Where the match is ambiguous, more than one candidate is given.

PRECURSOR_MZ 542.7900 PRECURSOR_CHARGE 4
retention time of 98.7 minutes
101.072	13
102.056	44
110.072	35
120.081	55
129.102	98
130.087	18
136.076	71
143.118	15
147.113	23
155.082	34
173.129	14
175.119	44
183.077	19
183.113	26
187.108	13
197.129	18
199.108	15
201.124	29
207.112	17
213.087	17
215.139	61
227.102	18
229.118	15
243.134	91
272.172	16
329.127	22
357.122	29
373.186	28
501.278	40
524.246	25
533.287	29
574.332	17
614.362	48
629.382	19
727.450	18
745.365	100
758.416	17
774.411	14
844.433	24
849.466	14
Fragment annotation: y1-H2O at 129.102, imm(E) at 102.056, a2 at 155.082, y1 at 147.113, b2 at 183.077, y1-NH3 at 130.087, y5 at 574.332, y14^2 at 758.416, y7 at 774.411, imm(Q) at 101.072
Putative peptide: [Gln->pyro-Glu]-QAEVELASRVKAEAEAAREK, 90%
Modified residues: cyclisation to pyroglutamate on the N-terminus | Intensity explained: 24% | Cleavages seen: 5 of 19 | Protein match: Plectin (PLEC, Q15149) | Residues whose order the peaks leave open: Q1-A2, E3-L6, A7-E13, A14-E15, A16-E19

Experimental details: This sample is of Homo sapiens origin. The sample: material: peripheral blood mononuclear cells; treatment: inflammatory stimulation; extract: nuclear proteins; method: Q Exactive LC-MS/MS. Peptides were generated by digestion with trypsin. Fragmented by HCD.